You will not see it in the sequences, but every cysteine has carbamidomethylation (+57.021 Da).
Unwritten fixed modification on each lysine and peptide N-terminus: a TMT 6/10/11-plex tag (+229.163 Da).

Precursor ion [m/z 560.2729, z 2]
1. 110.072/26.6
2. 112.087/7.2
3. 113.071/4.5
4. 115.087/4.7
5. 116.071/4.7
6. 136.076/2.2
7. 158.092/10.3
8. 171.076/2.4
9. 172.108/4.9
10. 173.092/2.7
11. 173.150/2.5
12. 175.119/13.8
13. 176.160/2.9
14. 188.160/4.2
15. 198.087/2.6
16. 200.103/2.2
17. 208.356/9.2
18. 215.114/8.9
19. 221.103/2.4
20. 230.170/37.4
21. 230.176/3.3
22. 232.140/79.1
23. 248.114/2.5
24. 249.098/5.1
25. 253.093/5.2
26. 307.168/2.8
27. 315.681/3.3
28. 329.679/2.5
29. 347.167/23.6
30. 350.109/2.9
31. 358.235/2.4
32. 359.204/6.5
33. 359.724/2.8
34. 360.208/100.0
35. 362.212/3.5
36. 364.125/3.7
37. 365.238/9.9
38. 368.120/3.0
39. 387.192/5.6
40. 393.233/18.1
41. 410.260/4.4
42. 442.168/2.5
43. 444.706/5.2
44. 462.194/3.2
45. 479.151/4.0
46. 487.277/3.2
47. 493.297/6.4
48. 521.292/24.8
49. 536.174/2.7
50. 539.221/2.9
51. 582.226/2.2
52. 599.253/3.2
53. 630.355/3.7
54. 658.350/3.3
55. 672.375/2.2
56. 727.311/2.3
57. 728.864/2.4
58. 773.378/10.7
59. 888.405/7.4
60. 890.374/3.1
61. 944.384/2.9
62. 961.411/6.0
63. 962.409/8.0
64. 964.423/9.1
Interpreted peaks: y1 175.119, y2 232.140, y3 347.167, y4 462.194, y5 599.253, y6 727.311, b1 393.233, b2 521.292, b3 658.350, b4 773.378, b4++ 387.192, b5 888.405, b5++ 444.706, y1-NH3 158.092, y2-NH3 215.114, y5-NH3 582.226, a1 365.238, a2 493.297, a3 630.355, int. HD 253.093, int. HDD 368.120, imm. H 110.072, imm. R-NH3 112.087, imm. Y 136.076, whole tag 230.170
Sequence: YQHDDGR, 99%
Molecular formula: C44[13C]4H71N14[15N]O16
Matched intensity: 57%
Bond coverage: 6 of 6
From protein: Glia maturation factor beta (GMFB, P60983)
Observed mass: 1118.531 Da
Residues the ladder does not order: none

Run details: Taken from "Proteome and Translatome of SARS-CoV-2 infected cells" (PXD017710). The origin of the sample is Homo sapiens. Sample conditions: run type: fraction series; material: cells; fraction: 1. Digested with trypsin. Mass spectrometer: Q Exactive HF. Fragmentation method: HCD.